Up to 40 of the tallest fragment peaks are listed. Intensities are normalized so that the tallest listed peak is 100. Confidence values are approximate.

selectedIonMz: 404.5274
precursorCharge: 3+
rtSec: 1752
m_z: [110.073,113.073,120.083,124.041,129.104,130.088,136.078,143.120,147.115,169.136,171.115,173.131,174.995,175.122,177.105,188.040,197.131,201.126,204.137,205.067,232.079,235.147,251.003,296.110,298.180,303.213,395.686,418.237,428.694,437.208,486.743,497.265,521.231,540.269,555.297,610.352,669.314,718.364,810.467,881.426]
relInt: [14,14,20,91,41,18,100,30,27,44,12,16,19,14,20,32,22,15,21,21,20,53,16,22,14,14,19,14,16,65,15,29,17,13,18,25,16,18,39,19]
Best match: VAC[Carbamidomethyl]YYHDVGK (prob. 99%)
Mods: carbamidomethylation on C3
Chemical formula: C54H78N14O16S
Theoretical neutral mass: 1210.5441 Da
Precursor error: +13.4 ppm
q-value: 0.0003
Observed mass: 1210.560 Da
Identified fragments:
  110.073 immonium H
  129.104 y1-H2O+
  130.088 y1-NH3+
  136.078 immonium Y
  143.120 a2+
  147.115 y1+
  171.115 b2+
  204.137 y2+
  418.237 y4+
  521.231 y8++
  555.297 y5+
  718.364 y6+
  881.426 y7+

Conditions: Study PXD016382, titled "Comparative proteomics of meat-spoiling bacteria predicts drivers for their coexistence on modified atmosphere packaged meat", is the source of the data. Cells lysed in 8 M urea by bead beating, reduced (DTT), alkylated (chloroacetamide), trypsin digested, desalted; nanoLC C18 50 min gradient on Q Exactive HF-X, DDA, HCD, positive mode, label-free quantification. Experimental condition: material: bacterial cells; medium: meat simulation medium; time: exponential growth phase. Digestion: trypsin. Instrument used: Q Exactive HF-X. Fragmentation used: HCD.